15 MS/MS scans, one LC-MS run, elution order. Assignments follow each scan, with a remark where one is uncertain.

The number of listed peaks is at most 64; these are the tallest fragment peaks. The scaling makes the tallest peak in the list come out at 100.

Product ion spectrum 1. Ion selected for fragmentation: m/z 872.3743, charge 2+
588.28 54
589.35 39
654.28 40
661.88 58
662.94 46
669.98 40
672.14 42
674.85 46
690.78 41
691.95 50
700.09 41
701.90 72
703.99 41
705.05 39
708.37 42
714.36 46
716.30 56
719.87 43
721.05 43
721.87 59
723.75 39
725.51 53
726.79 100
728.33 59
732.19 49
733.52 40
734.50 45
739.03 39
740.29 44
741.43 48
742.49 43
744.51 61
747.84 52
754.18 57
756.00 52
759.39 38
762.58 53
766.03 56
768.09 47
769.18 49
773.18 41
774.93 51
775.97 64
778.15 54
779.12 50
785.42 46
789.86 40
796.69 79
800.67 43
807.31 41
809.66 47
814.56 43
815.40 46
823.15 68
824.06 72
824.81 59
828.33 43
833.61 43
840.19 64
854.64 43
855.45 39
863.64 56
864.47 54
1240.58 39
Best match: SGEETGSQENHPQESK - low, 45%; none of these - low, 55%
What each peak is:
* 588.28 = y5
* 725.51 = y6 +H
* 1240.58 = y11
* 863.64 = precursor-H2O 2+

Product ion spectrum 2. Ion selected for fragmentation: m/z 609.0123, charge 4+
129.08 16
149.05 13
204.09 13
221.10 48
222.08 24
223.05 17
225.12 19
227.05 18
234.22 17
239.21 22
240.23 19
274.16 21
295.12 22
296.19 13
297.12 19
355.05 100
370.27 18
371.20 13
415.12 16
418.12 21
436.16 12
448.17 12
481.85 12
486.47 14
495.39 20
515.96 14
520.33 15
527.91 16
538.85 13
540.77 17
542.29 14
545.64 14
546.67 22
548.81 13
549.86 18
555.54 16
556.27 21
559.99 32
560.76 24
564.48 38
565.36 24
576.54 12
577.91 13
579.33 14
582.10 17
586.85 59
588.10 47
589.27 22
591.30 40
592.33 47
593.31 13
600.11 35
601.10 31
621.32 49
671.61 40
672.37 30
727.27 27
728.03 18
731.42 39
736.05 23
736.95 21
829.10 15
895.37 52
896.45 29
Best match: EKSSQESGEETGSQENHPQ(deam)ESK - low, 50%; EKSSQESGEETGSQ(deam)ENHPQESK - very low, 25%; EKSSQESGEETGSQEN(deam)HPQESK - very low, 10%; none of these - very low, 15%
The peaks do not settle the modification site.
Protein's organism: Homo sapiens
What each peak is, assuming the first:
* 234.22 = y2 +SK
* 621.32 = y11 2+
* 671.61 = y12 2+ +T
* 481.85 = b9 2+
* 129.08 = y1-H2O
* 542.29 = b5-H2O

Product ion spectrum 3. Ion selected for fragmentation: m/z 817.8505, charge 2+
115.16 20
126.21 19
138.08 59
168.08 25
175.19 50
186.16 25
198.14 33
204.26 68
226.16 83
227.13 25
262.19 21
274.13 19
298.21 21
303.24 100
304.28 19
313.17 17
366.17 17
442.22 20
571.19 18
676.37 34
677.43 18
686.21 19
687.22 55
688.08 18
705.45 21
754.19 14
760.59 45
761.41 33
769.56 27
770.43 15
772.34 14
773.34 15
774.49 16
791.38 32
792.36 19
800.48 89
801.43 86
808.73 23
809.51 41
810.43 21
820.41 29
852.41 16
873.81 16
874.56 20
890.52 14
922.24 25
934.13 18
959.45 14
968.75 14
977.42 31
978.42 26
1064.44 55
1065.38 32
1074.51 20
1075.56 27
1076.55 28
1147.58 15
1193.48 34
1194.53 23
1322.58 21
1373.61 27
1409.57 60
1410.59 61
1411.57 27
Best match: PQSEESWDEEDKR - high, 99%
Matched intensity: 43% | Protein's organism: Homo sapiens
What each peak is:
* 175.19 = y1 +R
* 303.24 = y2 +K
* 676.37 = y5 +EED
* 791.38 = y6 +D
* 977.42 = y7 +W
* 1064.44 = y8 +S
* 1193.48 = y9 +E
* 1322.58 = y10 +E
* 1409.57 = y11 +S
* 705.45 = y11 2+
* 769.56 = y12 2+ +Q
* 226.16 = b2 +PQ
* 313.17 = b3 +S
* 442.22 = b4 +E
* 571.19 = b5 +E
* 773.34 = y6-H2O
* 198.14 = a2
* 959.45 = b8 or y7-H2O
* 808.73 = precursor-H2O 2+
* 677.43 = y5 isotope
* 792.36 = y6 isotope
* 1065.38 = y8 isotope
* 1194.53 = y9 isotope
* 1410.59 = y11 isotope

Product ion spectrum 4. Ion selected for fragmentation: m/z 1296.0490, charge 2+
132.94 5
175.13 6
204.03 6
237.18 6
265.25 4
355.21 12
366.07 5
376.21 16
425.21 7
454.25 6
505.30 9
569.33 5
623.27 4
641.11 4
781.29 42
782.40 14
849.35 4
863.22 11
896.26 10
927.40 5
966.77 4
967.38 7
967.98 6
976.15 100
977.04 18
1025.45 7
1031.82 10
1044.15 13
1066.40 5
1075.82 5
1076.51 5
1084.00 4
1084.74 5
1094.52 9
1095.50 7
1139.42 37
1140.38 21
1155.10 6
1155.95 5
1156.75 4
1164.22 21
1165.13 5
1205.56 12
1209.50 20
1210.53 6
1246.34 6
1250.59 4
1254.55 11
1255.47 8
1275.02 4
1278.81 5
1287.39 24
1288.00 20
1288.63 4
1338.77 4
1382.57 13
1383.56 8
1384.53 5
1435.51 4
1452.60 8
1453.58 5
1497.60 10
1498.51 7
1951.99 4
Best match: TYC(cam)SEPEKVDKDNEDFQ(deam)ESNR - high, 98%
Matched intensity: 74% | Protein's organism: Homo sapiens
What each peak is:
* 175.13 = y1 +R
* 376.21 = y3 +SN
* 505.30 = y4 +E
* 781.29 = y6 +FQ(deam)
* 896.26 = y7 +D
* 1025.45 = y8 +E
* 1139.42 = y9 +N
* 1254.55 = y10 +D
* 1382.57 = y11 +K
* 1497.60 = y12 +D
* 863.22 = y14 2+ +KV
* 927.40 = y15 2+ +E
* 976.15 = y16 2+ +P
* 1084.00 = y18 2+ +SE
* 1164.22 = y19 2+ +C(cam)
* 265.25 = b2 +TY
* 425.21 = b3 +C(cam)
* 641.11 = b5 +SE
* 1094.52 = b9
* 1209.50 = b10 +D
* 1452.60 = b12 +KD
* 1044.15 = b17 2+
* 1155.10 = y19-H2O 2+
* 623.27 = b5-H2O
* 849.35 = b7-H2O
* 1076.51 = b9-H2O
* 1435.51 = b12-NH3
* 237.18 = a2
* 967.38 = a8
* 1066.40 = a9
* 1288.00 = precursor-NH3 2+
* 782.40 = y6 isotope
* 1095.50 = b9 isotope
* 1140.38 = y9 isotope
* 1210.53 = b10 isotope
* 1255.47 = y10 isotope
* 1383.56 = y11 isotope
* 1453.58 = b12 isotope
* 1498.51 = y12 isotope

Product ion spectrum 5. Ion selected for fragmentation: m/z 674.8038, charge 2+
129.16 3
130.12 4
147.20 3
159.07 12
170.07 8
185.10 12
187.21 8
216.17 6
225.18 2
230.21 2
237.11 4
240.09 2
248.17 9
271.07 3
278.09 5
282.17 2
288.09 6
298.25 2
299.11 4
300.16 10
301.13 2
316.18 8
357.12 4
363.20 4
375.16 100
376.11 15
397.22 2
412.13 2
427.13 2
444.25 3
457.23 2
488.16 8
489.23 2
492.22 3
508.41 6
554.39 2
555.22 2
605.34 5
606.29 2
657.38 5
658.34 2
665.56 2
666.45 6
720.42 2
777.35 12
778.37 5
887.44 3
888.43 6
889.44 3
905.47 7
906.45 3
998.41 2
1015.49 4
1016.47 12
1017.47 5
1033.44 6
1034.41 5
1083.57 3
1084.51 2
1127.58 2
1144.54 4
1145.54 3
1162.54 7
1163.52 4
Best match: WQ(deam)QQGDLQ(deam)DTK - high, 99%
Matched intensity: 38% | Protein's organism: Homo sapiens
What each peak is:
* 147.20 = y1 +K
* 248.17 = y2 +T
* 363.20 = y3 +D
* 492.22 = y4 +Q(deam)
* 605.34 = y5 +L
* 777.35 = y7 +GD
* 905.47 = y8 +Q
* 1033.44 = y9 +Q
* 1162.54 = y10 +Q(deam)
* 316.18 = b2 +WQ(deam)
* 444.25 = b3 +Q
* 129.16 = y1-H2O
* 130.12 = y1-NH3
* 230.21 = y2-H2O
* 887.44 = y8-H2O
* 888.43 = y8-NH3
* 1015.49 = y9-H2O
* 1016.47 = y9-NH3
* 1144.54 = y10-H2O
* 299.11 = b2-NH3
* 427.13 = b3-NH3
* 554.39 = b4-H2O
* 1083.57 = b9-H2O
* 288.09 = a2
* 606.29 = y5 isotope
* 778.37 = y7 isotope
* 889.44 = y8-NH3 isotope
* 906.45 = y8 isotope
* 1017.47 = y9-NH3 isotope
* 1034.41 = y9 isotope
* 1163.52 = y10 isotope

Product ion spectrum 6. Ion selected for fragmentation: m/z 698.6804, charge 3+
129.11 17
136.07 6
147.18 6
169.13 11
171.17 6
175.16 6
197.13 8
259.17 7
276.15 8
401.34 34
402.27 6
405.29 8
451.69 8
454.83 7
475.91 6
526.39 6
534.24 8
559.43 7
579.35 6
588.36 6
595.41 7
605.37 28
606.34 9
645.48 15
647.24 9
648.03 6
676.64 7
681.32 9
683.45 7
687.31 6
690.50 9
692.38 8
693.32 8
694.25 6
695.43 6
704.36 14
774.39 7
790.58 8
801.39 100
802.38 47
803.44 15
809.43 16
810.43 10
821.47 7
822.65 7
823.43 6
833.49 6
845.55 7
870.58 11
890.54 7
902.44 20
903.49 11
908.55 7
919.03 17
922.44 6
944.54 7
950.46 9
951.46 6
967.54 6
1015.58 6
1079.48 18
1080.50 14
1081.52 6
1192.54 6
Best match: AYKSELEEQ(deam)LTPVAEETR - fairly high, 95%
Matched intensity: 57% | Protein's organism: Homo sapiens
What each peak is:
* 175.16 = y1 +R
* 276.15 = y2 +T
* 405.29 = y3 +E
* 534.24 = y4 +E
* 605.37 = y5 +A
* 704.36 = y6 +V
* 801.39 = y7 +P
* 401.34 = y7 2+
* 902.44 = y8 +T
* 451.69 = y8 2+
* 1015.58 = y9 +L
* 579.35 = b5
* 692.38 = b6 +L
* 821.47 = b7 +E
* 950.46 = b8 +E
* 475.91 = b8 2+
* 1079.48 = b9 +Q(deam)
* 1192.54 = b10 +L
* 647.24 = b11 2+ +T
* 845.55 = b15 2+
* 259.17 = y2-NH3
* 136.07 = Y immonium
* 606.34 = y5 isotope
* 802.38 = y7 isotope
* 903.49 = y8 isotope
* 1080.50 = b9 isotope

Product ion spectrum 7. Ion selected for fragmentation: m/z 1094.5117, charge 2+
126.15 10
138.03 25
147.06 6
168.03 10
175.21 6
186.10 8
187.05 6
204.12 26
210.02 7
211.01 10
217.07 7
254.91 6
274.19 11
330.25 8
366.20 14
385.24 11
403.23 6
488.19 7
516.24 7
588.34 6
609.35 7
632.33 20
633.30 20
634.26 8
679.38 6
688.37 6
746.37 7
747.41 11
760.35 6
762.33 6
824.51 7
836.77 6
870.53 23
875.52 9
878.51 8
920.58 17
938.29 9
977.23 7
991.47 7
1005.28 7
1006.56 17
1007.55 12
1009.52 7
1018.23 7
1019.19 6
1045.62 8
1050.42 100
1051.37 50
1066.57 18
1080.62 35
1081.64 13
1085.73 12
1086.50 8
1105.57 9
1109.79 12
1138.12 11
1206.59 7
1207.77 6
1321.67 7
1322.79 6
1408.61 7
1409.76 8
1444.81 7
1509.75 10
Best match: GESELYTSDTVMQ(deam)NPQFIK - low, 40%; GESELYTSDTVMQNPQ(deam)FIK - very low, 35%; GESELYTSDTVMQN(deam)PQFIK - very low, 20%
The peaks do not settle the modification site.
Protein's organism: Homo sapiens
What each peak is, assuming the first:
* 147.06 = y1 +K
* 632.33 = y5
* 746.37 = y6 +N
* 875.52 = y7 +Q(deam)
* 1006.56 = y8 +M
* 1105.57 = y9 +V
* 1206.59 = y10 +T
* 1321.67 = y11 +D
* 1408.61 = y12 +S
* 1509.75 = y13 +T
* 274.19 = b3 +GES
* 403.23 = b4 +E
* 516.24 = b5 +L
* 679.38 = b6 +Y
* 385.24 = b4-H2O
* 762.33 = b7-H2O
* 488.19 = a5
* 1085.73 = precursor-H2O 2+
* 1007.55 = y8 isotope
* 1207.77 = y10 isotope
* 1322.79 = y11 isotope

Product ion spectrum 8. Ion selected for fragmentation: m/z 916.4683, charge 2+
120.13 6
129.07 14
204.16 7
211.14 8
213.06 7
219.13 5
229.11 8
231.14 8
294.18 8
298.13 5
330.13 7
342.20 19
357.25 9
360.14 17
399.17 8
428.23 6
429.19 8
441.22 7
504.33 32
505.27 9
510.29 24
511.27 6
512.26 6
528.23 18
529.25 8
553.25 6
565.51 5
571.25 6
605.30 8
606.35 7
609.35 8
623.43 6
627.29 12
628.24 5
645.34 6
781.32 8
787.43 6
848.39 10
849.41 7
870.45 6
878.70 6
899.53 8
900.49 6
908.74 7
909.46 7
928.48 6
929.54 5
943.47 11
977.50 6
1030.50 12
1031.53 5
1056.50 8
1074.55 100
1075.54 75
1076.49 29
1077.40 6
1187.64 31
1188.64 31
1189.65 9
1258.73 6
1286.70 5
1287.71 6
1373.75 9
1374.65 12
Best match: Q(deam)TQ(deam)VSVLPEGGETPLFK - high, 99%
Matched intensity: 54%
What each peak is:
* 294.18 = y2 +FK
* 504.33 = y4 +PL
* 605.30 = y5 +T
* 848.39 = y8 +GGE
* 977.50 = y9 +E
* 1074.55 = y10 +P
* 1187.64 = y11 +L
* 1286.70 = y12 +V
* 1373.75 = y13 +S
* 231.14 = b2 +Q(deam)T
* 360.14 = b3 +Q(deam)
* 645.34 = b6 +VSV
* 129.07 = y1-H2O
* 1056.50 = y10-H2O
* 213.06 = b2-H2O
* 342.20 = b3-H2O
* 441.22 = b4-H2O
* 528.23 = b5-H2O
* 627.29 = b6-H2O
* 120.13 = F immonium
* 505.27 = y4 isotope
* 849.41 = y8 isotope
* 1075.54 = y10 isotope

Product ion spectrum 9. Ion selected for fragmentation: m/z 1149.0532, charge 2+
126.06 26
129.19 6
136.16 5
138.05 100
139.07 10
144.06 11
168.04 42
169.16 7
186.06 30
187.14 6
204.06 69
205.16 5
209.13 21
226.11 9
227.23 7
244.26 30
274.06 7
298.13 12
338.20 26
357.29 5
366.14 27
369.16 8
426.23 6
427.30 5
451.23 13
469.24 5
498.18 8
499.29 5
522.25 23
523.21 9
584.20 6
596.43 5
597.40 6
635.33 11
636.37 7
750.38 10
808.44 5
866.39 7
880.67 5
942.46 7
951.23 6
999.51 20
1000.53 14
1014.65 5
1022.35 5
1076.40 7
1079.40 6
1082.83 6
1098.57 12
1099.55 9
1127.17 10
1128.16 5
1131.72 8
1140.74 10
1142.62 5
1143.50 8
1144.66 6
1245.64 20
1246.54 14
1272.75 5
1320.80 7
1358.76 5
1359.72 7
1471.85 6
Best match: AHQ(deam)LAIDTYQEFEETYIPK - high, 98%
Matched intensity: 21%
What each peak is:
* 244.26 = y2 +PK
* 357.29 = y3 +I
* 209.13 = b2 +AH
* 338.20 = b3 +Q(deam)
* 451.23 = b4 +L
* 522.25 = b5 +A
* 635.33 = b6 +I
* 1142.62 = b10
* 129.19 = y1-H2O
* 226.11 = y2-H2O
* 750.38 = y6 or b7
* 136.16 = Y immonium
* 523.21 = b5 isotope

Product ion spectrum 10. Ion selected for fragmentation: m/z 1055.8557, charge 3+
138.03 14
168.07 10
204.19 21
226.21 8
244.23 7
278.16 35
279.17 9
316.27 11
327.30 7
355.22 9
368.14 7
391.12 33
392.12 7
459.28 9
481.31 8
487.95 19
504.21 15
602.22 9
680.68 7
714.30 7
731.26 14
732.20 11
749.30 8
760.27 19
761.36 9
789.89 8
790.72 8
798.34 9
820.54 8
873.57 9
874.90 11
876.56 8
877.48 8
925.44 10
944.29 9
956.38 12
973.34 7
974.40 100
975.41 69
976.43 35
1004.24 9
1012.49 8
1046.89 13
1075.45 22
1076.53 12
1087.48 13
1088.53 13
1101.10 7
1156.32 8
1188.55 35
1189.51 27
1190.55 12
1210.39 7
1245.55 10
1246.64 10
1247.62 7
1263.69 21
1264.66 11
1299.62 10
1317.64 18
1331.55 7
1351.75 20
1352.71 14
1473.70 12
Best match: YNILPEKEEFPFALGVQ(deam)TLPQTC(cam)DEPK with an M+1 precursor - fairly high, 90%
Matched intensity: 59% | Protein's organism: Homo sapiens
What each peak is:
* 244.23 = y2 +PK
* 749.30 = y6
* 877.48 = y7 +Q
* 974.40 = y8 +P
* 1087.48 = y9 +L
* 1188.55 = y10 +T
* 1317.64 = y11 +Q(deam)
* 1473.70 = y13 +GV
* 1331.55 = y23 2+
* 278.16 = b2 +YN
* 391.12 = b3 +I
* 504.21 = b4 +L
* 1263.69 = b10
* 680.68 = b11 2+ +P
* 789.89 = b13 2+ +FA
* 874.90 = b15 2+ +LG
* 226.21 = y2-H2O
* 355.22 = y3-H2O
* 731.26 = y6-H2O
* 956.38 = y8-H2O
* 1299.62 = y11-H2O
* 820.54 = y15-H2O 2+
* 1245.55 = b10-H2O
* 1246.64 = b10-NH3
* 487.95 = y8 2+ or y4
* 392.12 = b3 isotope
* 975.41 = y8 isotope
* 1189.51 = y10 isotope
* 1247.62 = b10-NH3 isotope
* 1264.66 = b10 isotope

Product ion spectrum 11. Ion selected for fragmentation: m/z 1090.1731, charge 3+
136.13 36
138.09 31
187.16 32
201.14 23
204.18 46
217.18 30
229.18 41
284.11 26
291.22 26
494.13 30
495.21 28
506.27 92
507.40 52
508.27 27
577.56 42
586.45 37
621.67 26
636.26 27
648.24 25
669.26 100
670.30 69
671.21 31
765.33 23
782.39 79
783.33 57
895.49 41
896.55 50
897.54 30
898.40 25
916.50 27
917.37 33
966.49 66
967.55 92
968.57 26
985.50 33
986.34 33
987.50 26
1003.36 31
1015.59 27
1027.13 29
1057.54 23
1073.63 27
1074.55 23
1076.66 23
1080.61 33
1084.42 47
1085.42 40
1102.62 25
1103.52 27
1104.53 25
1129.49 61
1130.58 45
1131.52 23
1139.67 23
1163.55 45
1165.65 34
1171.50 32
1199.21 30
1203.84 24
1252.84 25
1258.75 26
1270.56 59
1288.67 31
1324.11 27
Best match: SPHWGSTYSVSVVETDYDQYALLYSQGSK with an M+1 precursor - low, 60%; SPHWGSTYSVSVVETDYDQ(deam)YALLYSQGSK - very low, 15%; SPHWGSTYSVSVVETDYDQYALLYSQ(deam)GSK - very low, 10%; none of these - very low, 15%
Protein's organism: Homo sapiens
What each peak is, assuming the first:
* 291.22 = y3 +GSK
* 506.27 = y5 +SQ
* 669.26 = y6 +Y
* 782.39 = y7 +L
* 895.49 = y8 +L
* 966.49 = y9 +A
* 1129.49 = y10 +Y
* 916.50 = b8
* 1003.36 = b9 +S
* 1102.62 = b10 +V
* 1288.67 = b12 +SV
* 217.18 = y2-NH3
* 765.33 = y7-NH3
* 1171.50 = b11-H2O
* 1270.56 = b12-H2O
* 136.13 = Y immonium
* 1130.58 = y10 isotope

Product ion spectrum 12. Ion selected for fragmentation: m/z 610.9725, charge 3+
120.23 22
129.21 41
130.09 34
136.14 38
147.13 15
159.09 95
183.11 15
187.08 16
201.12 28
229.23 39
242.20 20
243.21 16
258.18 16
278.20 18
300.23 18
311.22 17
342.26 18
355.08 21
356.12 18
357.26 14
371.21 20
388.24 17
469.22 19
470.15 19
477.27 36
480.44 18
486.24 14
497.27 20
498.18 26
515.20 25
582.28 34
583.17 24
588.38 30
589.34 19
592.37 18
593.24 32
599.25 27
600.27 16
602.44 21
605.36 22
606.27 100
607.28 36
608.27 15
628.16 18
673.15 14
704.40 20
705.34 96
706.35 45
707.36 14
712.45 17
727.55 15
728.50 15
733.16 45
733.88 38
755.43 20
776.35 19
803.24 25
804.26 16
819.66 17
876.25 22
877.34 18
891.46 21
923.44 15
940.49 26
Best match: LDLQEINNWVQ(deam)AQMK - fairly high, 95%
Matched intensity: 41% | Protein's organism: Homo sapiens
What each peak is:
* 147.13 = y1 +K
* 278.20 = y2 +M
* 477.27 = y4 +AQ
* 606.27 = y5 +Q(deam)
* 705.34 = y6 +V
* 891.46 = y7 +W
* 229.23 = b2 +LD
* 342.26 = b3 +L
* 599.25 = b5 +QE
* 712.45 = b6 +I
* 940.49 = b8 +NN
* 388.24 = y3-H2O
* 582.28 = b5-NH3
* 704.40 = b12-H2O 2+
* 201.12 = a2
* 159.09 = W immonium
* 607.28 = y5 isotope
* 706.35 = y6 isotope

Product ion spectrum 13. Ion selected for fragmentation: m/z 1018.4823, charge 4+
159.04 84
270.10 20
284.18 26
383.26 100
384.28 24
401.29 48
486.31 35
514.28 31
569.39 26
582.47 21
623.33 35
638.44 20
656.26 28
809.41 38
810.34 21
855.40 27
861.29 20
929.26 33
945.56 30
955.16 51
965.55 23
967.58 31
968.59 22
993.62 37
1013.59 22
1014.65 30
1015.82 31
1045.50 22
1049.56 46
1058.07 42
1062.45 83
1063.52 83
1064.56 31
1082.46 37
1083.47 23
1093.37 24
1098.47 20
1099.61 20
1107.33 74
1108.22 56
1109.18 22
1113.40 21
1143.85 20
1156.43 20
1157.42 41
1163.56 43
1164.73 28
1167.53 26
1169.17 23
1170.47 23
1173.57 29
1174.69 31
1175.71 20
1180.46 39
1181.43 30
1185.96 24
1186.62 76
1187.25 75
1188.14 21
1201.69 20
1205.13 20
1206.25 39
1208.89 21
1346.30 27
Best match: LTWIPGDANNSPITDYVVQFEEDQFQPGVWHDHSK with an M+1 precursor - fairly high, 85%; none of these - very low, 15%
Matched intensity: 40% | Protein's organism: Homo sapiens
What each peak is:
* 486.31 = y4
* 623.33 = y5 +H
* 809.41 = y6 +W
* 965.55 = y8 +GV
* 1062.45 = y9 +P
* 855.40 = y14 2+
* 993.62 = y16 2+ +FE
* 1107.33 = y18 2+ +VQ
* 1156.43 = y19 2+ +V
* 1346.30 = y22 2+ +TDY
* 1186.62 = y31 3+
* 401.29 = b3 +LTW
* 514.28 = b4 +I
* 1082.46 = b10
* 1045.50 = y9-NH3
* 1173.57 = y10-NH3
* 383.26 = b3-H2O
* 159.04 = W immonium
* 384.28 = b3-H2O isotope
* 810.34 = y6 isotope
* 1083.47 = b10 isotope

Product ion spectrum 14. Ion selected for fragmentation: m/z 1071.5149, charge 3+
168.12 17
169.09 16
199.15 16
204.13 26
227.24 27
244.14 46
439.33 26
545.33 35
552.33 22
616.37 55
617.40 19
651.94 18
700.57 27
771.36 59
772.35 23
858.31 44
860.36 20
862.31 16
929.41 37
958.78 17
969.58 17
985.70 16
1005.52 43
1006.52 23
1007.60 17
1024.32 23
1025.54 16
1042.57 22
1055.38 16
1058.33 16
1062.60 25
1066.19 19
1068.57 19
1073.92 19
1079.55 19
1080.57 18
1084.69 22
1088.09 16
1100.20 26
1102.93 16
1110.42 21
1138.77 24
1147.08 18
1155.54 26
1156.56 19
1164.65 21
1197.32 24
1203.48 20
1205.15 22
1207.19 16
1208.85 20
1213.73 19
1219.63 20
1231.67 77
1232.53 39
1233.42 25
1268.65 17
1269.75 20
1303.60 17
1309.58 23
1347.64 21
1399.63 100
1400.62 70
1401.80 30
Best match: WSGDSAPVELILSDETLPAPEFSPEPESGR - fairly high, 90%
Matched intensity: 44% | Protein's organism: Homo sapiens
What each peak is:
* 545.33 = y5
* 771.36 = y7 +PE
* 858.31 = y8 +S
* 1005.52 = y9 +F
* 1231.67 = y11 +PE
* 616.37 = y11 2+
* 651.94 = y12 2+ +A
* 1399.63 = y13 +P
* 700.57 = y13 2+
* 1207.19 = y22 2+
* 1042.57 = b10
* 1155.54 = b11 +I
* 1268.65 = b12 +L
* 929.41 = b9 or y17 2+
* 772.35 = y7 isotope
* 1006.52 = y9 isotope
* 1156.56 = b11 isotope
* 1232.53 = y11 isotope
* 1400.62 = y13 isotope

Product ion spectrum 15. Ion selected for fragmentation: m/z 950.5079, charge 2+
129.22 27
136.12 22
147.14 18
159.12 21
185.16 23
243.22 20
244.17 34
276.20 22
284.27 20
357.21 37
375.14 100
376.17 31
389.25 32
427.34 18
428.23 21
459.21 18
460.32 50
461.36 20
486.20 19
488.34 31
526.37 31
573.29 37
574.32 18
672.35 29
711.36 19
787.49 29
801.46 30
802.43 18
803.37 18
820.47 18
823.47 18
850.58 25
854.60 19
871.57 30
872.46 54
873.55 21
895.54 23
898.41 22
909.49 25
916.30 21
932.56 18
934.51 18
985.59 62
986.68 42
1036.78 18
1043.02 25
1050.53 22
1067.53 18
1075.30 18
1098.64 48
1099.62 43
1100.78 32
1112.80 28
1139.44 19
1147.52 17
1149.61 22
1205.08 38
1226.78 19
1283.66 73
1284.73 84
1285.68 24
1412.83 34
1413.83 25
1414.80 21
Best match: MDQLEGQLLAQ(deam)VLALEK - high, 99%
Matched intensity: 47% | Protein's organism: Homo sapiens
What each peak is:
* 147.14 = y1 +K
* 276.20 = y2 +E
* 389.25 = y3 +L
* 460.32 = y4 +A
* 573.29 = y5 +L
* 672.35 = y6 +V
* 801.46 = y7 +Q(deam)
* 872.46 = y8 +A
* 985.59 = y9 +L
* 1098.64 = y10 +L
* 1226.78 = y11 +Q
* 1283.66 = y12 +G
* 1412.83 = y13 +E
* 375.14 = b3 +MDQ
* 488.34 = b4 +L
* 854.60 = y8-H2O
* 357.21 = b3-H2O
* 898.41 = b8-NH3
* 376.17 = b3 isotope
* 461.36 = y4 isotope
* 574.32 = y5 isotope
* 873.55 = y8 isotope
* 986.68 = y9 isotope
* 1413.83 = y13 isotope

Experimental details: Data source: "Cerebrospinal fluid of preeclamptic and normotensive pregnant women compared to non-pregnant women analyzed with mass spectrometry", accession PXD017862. The specimen is from Homo sapiens. CSF (1 mL) taken before anesthetic administration, centrifuged within one hour, stored at -80 °C; label-free LC-MS/MS on an Orbitrap Fusion Lumos. Sample conditions: material: cerebrospinal fluid. Digestion: trypsin. Spectra from Orbitrap Fusion Lumos, fragmentation method HCD. MS2 resolution: low (0.5 m/z tolerance).